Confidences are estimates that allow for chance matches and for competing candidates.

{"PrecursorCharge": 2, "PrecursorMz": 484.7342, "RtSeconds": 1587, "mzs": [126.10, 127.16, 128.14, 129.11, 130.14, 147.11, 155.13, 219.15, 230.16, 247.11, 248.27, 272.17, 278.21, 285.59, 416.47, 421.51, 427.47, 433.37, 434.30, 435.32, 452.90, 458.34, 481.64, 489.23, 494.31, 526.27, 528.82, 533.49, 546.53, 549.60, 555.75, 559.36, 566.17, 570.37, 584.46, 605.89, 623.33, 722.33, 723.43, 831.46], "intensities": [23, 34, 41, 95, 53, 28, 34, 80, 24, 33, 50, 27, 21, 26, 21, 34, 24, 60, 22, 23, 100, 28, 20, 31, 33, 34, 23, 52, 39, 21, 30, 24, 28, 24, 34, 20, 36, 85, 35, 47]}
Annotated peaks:
ion	m/z
y1	147.11
y2	278.21
y4	494.31
y5	623.33
y6	722.33
b2	247.11
y1-H2O	129.11
a2	219.15
y6+i	723.43
Peptide matches:
1. M[Oxidation]VVECIMK [very high]
Calculated monoisotopic mass: 967.4541 Da | Share of listed intensity explained: 30% | Bond coverage: 5 of 7 | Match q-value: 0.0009

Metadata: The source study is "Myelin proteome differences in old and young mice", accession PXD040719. The sample was sourced from Mus musculus. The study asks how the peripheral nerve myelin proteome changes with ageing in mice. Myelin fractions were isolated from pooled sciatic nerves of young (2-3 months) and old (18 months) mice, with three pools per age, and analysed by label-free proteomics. Conditions of this sample: strain: C57BL/6J; material: sciatic nerve myelin fraction (pooled nerves); extract: myelin isolated by sucrose gradient ultracentrifugation. The enzyme used for digestion was trypsin. Measured on Orbitrap Fusion Lumos (HCD). Fragment tolerance: 0.5 m/z.